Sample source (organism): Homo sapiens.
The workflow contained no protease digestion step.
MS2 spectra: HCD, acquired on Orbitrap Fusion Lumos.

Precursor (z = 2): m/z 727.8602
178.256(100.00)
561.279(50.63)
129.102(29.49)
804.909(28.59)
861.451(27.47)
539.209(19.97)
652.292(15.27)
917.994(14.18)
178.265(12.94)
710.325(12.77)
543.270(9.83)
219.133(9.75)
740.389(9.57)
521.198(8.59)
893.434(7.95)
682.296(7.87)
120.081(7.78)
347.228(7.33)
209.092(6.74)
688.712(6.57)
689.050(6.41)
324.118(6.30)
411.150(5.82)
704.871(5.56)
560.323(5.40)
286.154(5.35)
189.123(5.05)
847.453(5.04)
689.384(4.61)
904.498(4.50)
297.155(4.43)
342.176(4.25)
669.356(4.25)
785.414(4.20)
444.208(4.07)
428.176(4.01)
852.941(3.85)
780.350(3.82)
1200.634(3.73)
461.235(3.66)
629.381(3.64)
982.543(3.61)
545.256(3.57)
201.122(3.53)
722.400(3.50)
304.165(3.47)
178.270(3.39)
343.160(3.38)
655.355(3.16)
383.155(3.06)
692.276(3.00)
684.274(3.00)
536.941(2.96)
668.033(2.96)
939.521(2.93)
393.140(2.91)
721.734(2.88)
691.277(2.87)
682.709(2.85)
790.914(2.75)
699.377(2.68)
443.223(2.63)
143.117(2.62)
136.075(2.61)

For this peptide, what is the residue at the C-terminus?
L/I = leucine or isoleucine.

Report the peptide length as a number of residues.
Its length is 14 residues.

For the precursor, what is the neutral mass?
Take the m/z, subtract 1.00728, multiply what remains by 2, and you get 1453.706 Da.

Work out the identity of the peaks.
y2 (189.123), y5 (461.235), b2 (209.092), b3 (324.118), b4 (411.150), b5 (539.209), b6 (652.292), b7 (780.350), b8 (893.434), y4-H2O (342.176), y4-NH3 (343.160), y5-H2O (443.223), y5-NH3 (444.208), y6-NH3 (545.256), y8-H2O (785.414), b4-H2O (393.140), b5-H2O (521.198), a4 (383.155)

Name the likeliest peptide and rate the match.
{"(pyro)-QPDSQLQLTTGNGL": "firm"}

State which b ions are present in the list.
b2, b3, b4, b5, b6, b7 and b8.

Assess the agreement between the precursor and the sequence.
The calculated m/z is 727.8597, so the error is +0.7 ppm.

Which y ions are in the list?
y2 and y5.

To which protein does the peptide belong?
Alpha-1-antitrypsin (SERPINA1, P01009), residues 129 to 142.